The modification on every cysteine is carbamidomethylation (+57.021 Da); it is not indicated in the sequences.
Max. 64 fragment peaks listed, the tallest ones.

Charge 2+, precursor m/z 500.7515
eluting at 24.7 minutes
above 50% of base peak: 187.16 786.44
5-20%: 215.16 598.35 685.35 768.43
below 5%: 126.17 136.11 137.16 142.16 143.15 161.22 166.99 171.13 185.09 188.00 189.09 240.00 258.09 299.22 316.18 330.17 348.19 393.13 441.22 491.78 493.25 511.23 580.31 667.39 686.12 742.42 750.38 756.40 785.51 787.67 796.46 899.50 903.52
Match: TITSSYYR[+10.0083]
Certainty: very high
PTMs: a heavy SILAC label on R8
Cleavages seen: 6 of 7
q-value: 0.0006
Observed mass: 999.488 Da
Order not shown by the fragments: T1-I2
Fragment matches:
786.44 y6
187.16 a2
685.35 y5
598.35 y4
215.16 b2
768.43 y6-H2O
330.17 y2-H2O
185.09 y1
511.23 y3
491.78 parent-H2O^2
136.11 immonium Y
348.19 y2

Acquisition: Source species: Homo sapiens. Conditions of this sample: strain: HEK293 Flp-In T-REx; material: whole cell lysate; medium: SILAC DMEM high glucose with 10% dialyzed FBS; time: 72 h after siRNA transfection; silac mix: TRABD siRNA versus non-targeting siRNA. For digestion, trypsin was used. Instrument and fragmentation method: Orbitrap Ascend, HCD. Low-resolution MS/MS; allow 0.5 m/z on fragment masses.